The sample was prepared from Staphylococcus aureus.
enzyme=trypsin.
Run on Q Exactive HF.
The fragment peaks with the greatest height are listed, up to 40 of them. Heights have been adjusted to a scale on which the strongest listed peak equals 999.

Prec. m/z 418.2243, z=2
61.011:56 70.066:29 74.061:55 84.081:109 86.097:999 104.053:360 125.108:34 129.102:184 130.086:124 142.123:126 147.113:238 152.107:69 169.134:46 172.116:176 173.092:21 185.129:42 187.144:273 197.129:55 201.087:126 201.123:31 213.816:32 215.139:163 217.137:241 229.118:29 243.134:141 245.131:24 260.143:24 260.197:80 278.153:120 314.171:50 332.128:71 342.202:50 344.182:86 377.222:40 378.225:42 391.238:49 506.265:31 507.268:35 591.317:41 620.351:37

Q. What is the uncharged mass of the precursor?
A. Computed: 834.434 Da. Method: (m/z − 1.00728) × 2.

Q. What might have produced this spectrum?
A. MLAEMLK
Conf.: 90%

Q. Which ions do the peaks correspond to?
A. immonium K-NH3 (84.08), immonium L/I (86.10), immonium M (104.05), y1-H2O (129.10), y1-NH3 (130.09), y1 (147.11), int AE-CO (173.09), int LA (185.13), int AE (201.09), a2 (217.14), b2 (245.13), y2 (260.20), int LAE (314.17), int AEM (332.13), y3 (391.24), y5 (591.32)

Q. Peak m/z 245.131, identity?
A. mz=245.131; ion=b2; description=the first 2 residues (ML), charge 1+